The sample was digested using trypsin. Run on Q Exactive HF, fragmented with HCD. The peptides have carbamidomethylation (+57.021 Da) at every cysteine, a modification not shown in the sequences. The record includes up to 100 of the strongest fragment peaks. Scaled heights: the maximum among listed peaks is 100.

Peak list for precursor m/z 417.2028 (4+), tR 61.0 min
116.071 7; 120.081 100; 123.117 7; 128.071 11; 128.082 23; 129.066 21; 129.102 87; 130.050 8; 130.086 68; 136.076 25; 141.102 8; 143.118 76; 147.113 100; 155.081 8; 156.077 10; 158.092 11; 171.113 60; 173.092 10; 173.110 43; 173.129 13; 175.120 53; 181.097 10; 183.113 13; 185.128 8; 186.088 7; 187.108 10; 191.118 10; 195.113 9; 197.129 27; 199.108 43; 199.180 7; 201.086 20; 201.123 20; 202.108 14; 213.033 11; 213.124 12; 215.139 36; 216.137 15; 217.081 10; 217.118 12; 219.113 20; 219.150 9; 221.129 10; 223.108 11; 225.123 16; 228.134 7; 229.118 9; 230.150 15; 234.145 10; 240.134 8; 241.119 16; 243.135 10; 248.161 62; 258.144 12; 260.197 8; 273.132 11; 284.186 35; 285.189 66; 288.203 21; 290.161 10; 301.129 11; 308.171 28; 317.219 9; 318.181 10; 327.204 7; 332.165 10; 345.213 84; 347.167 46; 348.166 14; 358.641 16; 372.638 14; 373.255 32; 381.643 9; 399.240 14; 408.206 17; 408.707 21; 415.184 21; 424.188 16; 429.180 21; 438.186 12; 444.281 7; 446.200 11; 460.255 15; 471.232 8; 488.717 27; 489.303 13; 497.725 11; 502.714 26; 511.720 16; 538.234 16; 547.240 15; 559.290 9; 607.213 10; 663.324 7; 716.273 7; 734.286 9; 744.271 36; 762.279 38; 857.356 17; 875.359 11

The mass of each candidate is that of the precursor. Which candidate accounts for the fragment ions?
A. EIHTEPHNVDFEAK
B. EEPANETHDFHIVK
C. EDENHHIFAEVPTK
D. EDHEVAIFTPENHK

Select C (EDENHHIFAEVPTK). How many b and y ions match? 2 for A, 2 for B, 11 for C and 1 for D.

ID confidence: 99%
Peak labels: 116.07 (y2-NH3++), 120.08 (imm F), 129.10 (y1-H2O+), 130.09 (y1-NH3+), 147.11 (y1+), 173.11 (y3++), 217.08 (a2+), 230.15 (y2-H2O+), 248.16 (y2+), 327.20 (y3-H2O+), 345.21 (y3+), 372.64 (b6-H2O++), 381.64 (b6++), 429.18 (b7-H2O++), 438.19 (b7++), 444.28 (y4+), 502.71 (b8-H2O++), 511.72 (b8++), 538.23 (b9-H2O++), 547.24 (b9++), 607.21 (b5-H2O+), 734.29 (a6+), 744.27 (b6-H2O+), 762.28 (b6+), 857.36 (b7-H2O+), 875.36 (b7+)